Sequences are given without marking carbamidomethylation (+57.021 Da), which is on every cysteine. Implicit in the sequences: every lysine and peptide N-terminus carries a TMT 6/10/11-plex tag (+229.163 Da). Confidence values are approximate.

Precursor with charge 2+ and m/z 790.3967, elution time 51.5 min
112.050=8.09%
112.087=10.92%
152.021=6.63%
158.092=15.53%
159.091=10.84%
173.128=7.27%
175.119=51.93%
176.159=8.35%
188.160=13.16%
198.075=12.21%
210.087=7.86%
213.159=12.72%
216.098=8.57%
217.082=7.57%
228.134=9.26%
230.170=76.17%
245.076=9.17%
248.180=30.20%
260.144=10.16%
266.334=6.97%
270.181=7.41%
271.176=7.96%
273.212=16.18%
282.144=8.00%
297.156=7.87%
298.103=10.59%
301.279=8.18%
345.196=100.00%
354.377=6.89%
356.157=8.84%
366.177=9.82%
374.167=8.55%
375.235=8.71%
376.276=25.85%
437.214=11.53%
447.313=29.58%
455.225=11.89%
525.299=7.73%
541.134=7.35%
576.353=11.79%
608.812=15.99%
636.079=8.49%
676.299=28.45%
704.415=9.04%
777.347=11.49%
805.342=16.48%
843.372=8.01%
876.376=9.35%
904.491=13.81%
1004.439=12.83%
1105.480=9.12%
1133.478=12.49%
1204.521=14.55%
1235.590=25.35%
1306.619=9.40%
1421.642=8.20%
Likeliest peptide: N(deam)SEDEAQEAK (very high, 99%)
Mods: deamidation on N1
Elemental formula: C59[13C]8H108N14[15N]2O27
Calculated monoisotopic mass: 1578.7779 Da
Precursor error: +0.6 ppm
Ions assigned: 230.170 (intact tag) | 345.196 (b1) | 376.276 (y1) | 447.313 (y2) | 576.353 (y3) | 676.299 (b4) | 704.415 (y4) | 777.347 (a5) | 805.342 (b5) | 876.376 (b6) | 904.491 (y6) | 1004.439 (b7) | 1105.480 (a8) | 1133.478 (b8) | 1204.521 (b9) | 1235.590 (y9)

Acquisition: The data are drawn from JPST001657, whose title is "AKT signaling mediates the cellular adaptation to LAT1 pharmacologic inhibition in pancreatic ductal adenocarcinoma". The biological source of the sample is Homo sapiens. Conditions of this sample: strain: MIA PaCa-2; material: cells. Protease for the digest: trypsin. Acquired on Q Exactive.